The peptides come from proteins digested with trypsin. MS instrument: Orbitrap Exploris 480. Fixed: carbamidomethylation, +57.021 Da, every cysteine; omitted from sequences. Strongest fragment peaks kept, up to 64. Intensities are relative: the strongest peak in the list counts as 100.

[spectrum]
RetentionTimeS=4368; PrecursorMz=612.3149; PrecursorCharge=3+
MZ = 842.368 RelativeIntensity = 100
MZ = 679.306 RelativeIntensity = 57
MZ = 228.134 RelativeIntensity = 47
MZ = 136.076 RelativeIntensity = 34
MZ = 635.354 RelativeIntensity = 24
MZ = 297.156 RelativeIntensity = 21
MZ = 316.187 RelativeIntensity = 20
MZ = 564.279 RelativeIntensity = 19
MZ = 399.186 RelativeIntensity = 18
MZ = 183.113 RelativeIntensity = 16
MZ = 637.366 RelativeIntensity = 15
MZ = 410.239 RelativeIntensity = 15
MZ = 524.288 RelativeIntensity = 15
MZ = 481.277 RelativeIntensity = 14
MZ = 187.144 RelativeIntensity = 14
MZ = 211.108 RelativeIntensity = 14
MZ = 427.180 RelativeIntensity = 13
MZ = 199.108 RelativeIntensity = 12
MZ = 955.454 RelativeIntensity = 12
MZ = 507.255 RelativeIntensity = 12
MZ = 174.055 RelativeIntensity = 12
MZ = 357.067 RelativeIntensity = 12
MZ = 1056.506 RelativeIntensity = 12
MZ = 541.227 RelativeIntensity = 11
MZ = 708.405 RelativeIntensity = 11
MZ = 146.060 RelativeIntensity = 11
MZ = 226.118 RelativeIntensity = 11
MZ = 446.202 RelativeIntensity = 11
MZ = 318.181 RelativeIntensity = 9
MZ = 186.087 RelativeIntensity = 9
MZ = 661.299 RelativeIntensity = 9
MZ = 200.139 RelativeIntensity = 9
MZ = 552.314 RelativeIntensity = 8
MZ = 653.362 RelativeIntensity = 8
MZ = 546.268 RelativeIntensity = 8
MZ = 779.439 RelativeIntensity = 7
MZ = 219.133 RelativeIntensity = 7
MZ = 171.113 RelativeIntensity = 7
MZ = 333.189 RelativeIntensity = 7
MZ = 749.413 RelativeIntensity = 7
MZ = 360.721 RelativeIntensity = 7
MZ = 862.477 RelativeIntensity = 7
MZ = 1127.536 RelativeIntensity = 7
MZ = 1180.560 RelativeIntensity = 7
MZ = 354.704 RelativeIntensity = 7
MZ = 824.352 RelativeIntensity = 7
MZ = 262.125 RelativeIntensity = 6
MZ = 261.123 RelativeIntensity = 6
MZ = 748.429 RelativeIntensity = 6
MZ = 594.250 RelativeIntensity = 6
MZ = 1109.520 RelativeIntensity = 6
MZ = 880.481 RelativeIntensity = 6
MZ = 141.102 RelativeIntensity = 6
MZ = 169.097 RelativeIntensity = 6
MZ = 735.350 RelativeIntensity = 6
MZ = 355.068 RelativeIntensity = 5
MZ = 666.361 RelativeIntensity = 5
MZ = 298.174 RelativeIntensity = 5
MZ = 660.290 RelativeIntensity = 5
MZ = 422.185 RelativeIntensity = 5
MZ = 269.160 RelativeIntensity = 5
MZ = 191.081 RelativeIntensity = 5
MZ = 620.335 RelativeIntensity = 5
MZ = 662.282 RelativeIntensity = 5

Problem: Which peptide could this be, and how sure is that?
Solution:
1. LNPAGAIAATIYDGSSWK (0.99)

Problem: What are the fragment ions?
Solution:
imm Y	136.076
internal-PA-CO	141.102
internal-PA	169.097
a2	200.139
b2-NH3	211.108
internal-PAG	226.118
b2	228.134
internal-PAGA	297.156
y2	333.189
internal-PAGAI	410.239
internal-PAGAIA	481.277
y4	507.255
b6	524.288
y5-H2O	546.268
y5	564.279
b7-NH3	620.335
b7	637.366
y6-H2O	661.299
y6-NH3	662.282
y6	679.306
b8	708.405
b9	779.439
y7-H2O	824.352
y7	842.368
b10-H2O	862.477
b10	880.481
y8	955.454
y9	1056.506
y10-H2O	1109.520
y10	1127.536
y11-H2O	1180.560

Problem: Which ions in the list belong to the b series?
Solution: b2, b6, b7, b8, b9 and b10.

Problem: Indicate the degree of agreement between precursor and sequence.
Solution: Compared with the calculated m/z (612.3160), the error amounts to -1.8 ppm.

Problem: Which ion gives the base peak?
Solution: mz=842.368; ion=y7; description=the last 7 residues (YDGSSWK), charge 1+

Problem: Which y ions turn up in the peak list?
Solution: y2, y4, y5, y6, y7, y8, y9 and y10.